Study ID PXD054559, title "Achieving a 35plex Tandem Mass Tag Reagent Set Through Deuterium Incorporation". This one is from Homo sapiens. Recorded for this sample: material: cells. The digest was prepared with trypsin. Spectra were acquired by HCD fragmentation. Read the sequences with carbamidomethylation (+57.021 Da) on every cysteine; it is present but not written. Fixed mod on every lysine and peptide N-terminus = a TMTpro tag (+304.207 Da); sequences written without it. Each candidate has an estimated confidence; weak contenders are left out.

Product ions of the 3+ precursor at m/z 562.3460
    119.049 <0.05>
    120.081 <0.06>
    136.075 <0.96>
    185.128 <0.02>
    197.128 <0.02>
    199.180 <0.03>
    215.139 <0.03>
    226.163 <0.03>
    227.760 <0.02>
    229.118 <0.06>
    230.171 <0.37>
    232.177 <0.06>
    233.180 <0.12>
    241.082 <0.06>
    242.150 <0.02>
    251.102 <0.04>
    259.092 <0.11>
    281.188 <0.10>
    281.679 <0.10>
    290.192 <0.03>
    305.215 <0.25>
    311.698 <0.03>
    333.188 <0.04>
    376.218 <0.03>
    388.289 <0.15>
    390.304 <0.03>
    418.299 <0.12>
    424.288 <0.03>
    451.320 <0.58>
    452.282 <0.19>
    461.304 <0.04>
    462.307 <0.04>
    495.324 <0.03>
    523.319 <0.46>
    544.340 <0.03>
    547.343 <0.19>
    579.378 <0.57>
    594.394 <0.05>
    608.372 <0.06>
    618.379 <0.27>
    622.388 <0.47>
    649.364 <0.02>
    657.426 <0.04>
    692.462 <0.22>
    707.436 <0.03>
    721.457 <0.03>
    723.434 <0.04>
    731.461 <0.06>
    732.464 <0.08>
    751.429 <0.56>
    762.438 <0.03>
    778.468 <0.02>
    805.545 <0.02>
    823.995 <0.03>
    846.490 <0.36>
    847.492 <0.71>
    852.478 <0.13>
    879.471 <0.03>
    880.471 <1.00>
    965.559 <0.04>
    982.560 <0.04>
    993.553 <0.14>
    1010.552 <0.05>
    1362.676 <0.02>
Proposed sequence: FAVEEIIQK
Confidence: probable
Formula: C66[13C]14H131N13[15N]4O21 | Calculated mass: 1684.0057 Da | Mass error: +6.2 ppm | Cleavages seen: 8 of 8 | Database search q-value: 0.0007 | Protein's organism: Homo sapiens | Measured neutral mass: 1684.016 Da | Residues the ladder does not order: none
What each peak is:
451.320 → y1
226.163 → y1 2+
579.378 → y2
290.192 → y2 2+
692.462 → y3
805.545 → y4
452.282 → b1
523.319 → b2
622.388 → b3
751.429 → b4
880.471 → b5
993.553 → b6
281.679 → y2-NH3 2+
608.372 → y8-H2O 2+
424.288 → a1
495.324 → a2
594.394 → a3
723.434 → a4
852.478 → a5
965.559 → a6
229.118 → int VE
241.082 → int EE-H2O
242.150 → int IQ
259.092 → int EE
120.081 → imm. F
305.215 → tag ion